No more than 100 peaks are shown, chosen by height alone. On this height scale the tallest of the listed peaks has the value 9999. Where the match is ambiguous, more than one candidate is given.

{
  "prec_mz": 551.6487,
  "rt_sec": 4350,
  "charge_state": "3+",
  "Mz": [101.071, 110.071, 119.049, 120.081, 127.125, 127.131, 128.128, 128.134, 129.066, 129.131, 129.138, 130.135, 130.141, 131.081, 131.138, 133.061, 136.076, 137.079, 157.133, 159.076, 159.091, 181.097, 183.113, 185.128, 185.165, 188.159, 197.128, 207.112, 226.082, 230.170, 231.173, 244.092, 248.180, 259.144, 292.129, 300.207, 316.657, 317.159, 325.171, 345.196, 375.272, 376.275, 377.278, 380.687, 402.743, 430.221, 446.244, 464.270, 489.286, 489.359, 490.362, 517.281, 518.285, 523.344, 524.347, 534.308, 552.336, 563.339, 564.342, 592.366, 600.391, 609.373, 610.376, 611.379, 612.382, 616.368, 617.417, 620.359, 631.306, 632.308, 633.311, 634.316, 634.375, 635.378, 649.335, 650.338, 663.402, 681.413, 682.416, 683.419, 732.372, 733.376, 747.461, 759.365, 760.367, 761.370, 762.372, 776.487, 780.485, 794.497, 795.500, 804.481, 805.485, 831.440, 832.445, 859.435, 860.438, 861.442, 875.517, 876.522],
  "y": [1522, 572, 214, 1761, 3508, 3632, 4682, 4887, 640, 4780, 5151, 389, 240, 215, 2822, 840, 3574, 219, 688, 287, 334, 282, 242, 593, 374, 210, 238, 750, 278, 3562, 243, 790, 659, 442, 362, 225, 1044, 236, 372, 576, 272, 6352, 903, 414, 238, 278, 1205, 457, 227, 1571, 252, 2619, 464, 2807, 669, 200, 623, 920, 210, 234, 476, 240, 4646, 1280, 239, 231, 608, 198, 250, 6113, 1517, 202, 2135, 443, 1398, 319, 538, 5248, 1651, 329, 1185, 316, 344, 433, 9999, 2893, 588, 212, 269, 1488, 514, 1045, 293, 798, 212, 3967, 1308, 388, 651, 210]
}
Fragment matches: y1 = 376.275, y2 = 523.344, y3 = 610.376, y4 = 681.413, y5 = 794.497, b1 = 345.196, b2 = 446.244, b3 = 517.281, b4 = 632.308, b5 = 760.367, b6 = 859.435, y3-H2O = 592.366, y4-H2O = 663.402, y5-H2O = 776.487, a3 = 489.286, a5 = 732.372, a6 = 831.440, AS-CO internal = 131.081, IA-CO internal = 157.133, AS internal = 159.076, IA internal = 185.128, DQ internal = 244.092, Imm-Q = 101.071, Imm-F = 120.081, whole tag = 230.170, reporter = 127.125, reporter = 127.131, reporter = 128.128, reporter = 128.134, reporter = 129.131, reporter = 129.138, reporter = 130.135, reporter = 130.141, reporter = 131.138, whole tag isotope = 231.173, y1 isotope = 377.278, b3 isotope = 518.285, y2 isotope = 524.347, y3 isotope = 611.379, y3 2nd isotope = 612.382, b4 isotope = 633.311, b4 2nd isotope = 634.316, y4 isotope = 682.416, y4 2nd isotope = 683.419, a5 isotope = 733.376, b5 isotope = 761.370, b5 2nd isotope = 762.372, y5 isotope = 795.500, a6 isotope = 832.445, b6 isotope = 860.438, b6 2nd isotope = 861.442
Ranked matches: {"[TMT6plex]-DTADQVIASFK[TMT6plex]": "secure"}
Modified residues: a TMT 6/10/11-plex tag on the N-terminus and a TMT 6/10/11-plex tag on K11
Molecular formula: C68[13C]8H123N15[15N]2O23
Calculated mass: 1651.9187 Da
Mass error: +3.4 ppm
Share of listed intensity explained: 79%
Bond coverage: 10 of 10
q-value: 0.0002
Protein: Actinin alpha 4 (ACTN4, A0A669F440)
Observed mass: 1651.924 Da
Order not shown by the fragments: none
Likely interfering peptide: [TMT6plex]-SFVAIGAYQLK[TMT6plex]/3 at m/z 552.34, with b2 = 464.270, y2 = 489.359, b3 = 563.339, y3 = 617.417, b4 = 634.375, b5 = 747.461, y4 = 780.485, b6 = 804.481, b7 = 875.517

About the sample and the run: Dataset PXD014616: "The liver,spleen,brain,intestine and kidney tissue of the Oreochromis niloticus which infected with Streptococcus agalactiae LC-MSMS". The sample material stems from Oreochromis niloticus niloticus. The protein sample was treated with trypsin for digestion. Mass spectrometer Q Exactive, fragmentation HCD.